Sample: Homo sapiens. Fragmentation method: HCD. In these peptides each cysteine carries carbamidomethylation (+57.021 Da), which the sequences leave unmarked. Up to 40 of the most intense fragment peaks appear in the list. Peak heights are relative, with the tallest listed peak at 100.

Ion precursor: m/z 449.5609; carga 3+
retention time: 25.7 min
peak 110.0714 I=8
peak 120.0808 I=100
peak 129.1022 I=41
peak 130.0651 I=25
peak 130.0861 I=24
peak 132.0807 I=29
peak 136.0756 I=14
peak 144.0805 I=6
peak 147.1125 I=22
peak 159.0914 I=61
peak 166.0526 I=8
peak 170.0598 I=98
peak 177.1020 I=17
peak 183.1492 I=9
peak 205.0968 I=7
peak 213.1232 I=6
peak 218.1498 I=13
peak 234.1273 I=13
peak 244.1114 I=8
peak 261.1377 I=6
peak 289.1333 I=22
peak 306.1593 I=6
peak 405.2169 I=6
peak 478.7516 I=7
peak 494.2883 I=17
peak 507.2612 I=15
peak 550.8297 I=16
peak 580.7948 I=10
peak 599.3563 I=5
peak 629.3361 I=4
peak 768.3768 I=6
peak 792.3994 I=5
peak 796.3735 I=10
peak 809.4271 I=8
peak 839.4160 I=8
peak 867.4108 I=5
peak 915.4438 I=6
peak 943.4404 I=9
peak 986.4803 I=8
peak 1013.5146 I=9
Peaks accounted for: 147.1125 y1, 218.1498 y2, 809.4271 y7, 405.2169 y7²⁺, 478.7516 y8²⁺, 1013.5146 y9, 507.2612 y9²⁺, 580.7948 y10²⁺, 129.1022 y1-H2O, 130.0861 y1-NH3, 629.3361 y6-NH3, 792.3994 y7-NH3, 306.1593 a2, 177.1020 int. FG-CO, 205.0968 int. FG, 120.0808 imm(F), 136.0756 imm(Y), 159.0914 imm(W)
Sequence: WFGFYRSGQAK 99%
Elemental formula: C65H87N17O15
Monoisotopic mass: 1345.6568 Da
Matched intensity: 53%
Backbone bonds with an ion: 6 of 10
Observed mass: 1345.661 Da